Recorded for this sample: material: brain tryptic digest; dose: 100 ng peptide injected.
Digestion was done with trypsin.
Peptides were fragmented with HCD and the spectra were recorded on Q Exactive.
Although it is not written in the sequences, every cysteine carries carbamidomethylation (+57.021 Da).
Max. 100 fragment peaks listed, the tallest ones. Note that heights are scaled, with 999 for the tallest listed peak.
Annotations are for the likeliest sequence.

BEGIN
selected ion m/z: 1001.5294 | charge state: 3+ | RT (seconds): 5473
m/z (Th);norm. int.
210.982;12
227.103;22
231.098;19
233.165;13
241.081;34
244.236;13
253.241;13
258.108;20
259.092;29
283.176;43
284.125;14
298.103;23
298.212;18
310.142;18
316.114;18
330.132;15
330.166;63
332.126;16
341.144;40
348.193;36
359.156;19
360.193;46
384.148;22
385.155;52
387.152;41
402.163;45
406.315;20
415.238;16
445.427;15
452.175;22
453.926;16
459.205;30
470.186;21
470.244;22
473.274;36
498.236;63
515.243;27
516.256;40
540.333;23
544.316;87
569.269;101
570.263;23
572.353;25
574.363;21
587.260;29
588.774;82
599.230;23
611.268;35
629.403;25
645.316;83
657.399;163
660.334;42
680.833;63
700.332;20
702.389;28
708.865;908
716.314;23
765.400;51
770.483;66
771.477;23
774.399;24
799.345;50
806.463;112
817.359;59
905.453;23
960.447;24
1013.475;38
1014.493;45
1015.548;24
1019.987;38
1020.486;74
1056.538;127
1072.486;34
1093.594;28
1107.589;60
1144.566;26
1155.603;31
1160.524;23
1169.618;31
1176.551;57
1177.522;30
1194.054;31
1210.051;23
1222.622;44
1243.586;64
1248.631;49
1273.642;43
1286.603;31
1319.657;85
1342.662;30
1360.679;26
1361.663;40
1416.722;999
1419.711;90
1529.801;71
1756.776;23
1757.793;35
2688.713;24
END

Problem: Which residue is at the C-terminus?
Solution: Arginine, R.

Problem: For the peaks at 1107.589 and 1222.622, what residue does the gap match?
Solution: Gap of 115.033 observed, consistent with residue mass 115.027 for aspartate (D).

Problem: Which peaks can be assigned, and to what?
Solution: 572.35 is y5, 806.46 is y7, 1107.59 is y10, 1222.62 is y11, 1319.66 is y12, 660.33 is y12++, 1416.72 is y13, 708.87 is y13++, 1529.80 is y14, 765.40 is y14++, 1093.59 is y20++, 330.17 is b3, 459.21 is b4, 587.26 is b6, 716.31 is b7, 817.36 is b8, 1013.48 is b10, 1176.55 is b11, 1360.68 is b13, 799.35 is b8-H2O, 1342.66 is b13-H2O, 227.10 is internal-EP, 231.10 is internal-ET, 241.08 is internal-EE-H2O, 258.11 is internal-EGA, 259.09 is internal-EE, 284.13 is internal-PDA, 298.10 is internal-EEG-H2O, 298.21 is internal-LAL, 310.14 is internal-PPD, 316.11 is internal-EEG, 348.19 is internal-YLA, 359.16 is internal-GAET, 360.19 is internal-PVY, 387.15 is internal-EEGA, 473.27 is internal-PVYL, 544.32 is internal-PVYLA, 611.27 is internal-PPDATE, 657.40 is internal-PVYLAL

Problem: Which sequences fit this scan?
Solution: TVEEGAETPVYLALLPPDATEPHGQLVR
Probability: 99%

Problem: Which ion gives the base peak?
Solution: m/z 1416.722 is due to y13, that is, the last 13 residues (PPDATEPHGQLVR), charge 1+.

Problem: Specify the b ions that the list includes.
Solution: b3, b4, b6, b7, b8, b10, b11 and b13.

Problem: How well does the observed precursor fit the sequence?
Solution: The deviation from the calculated m/z of 1001.5205 is +8.9 ppm.

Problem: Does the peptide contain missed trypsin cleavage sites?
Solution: No, none.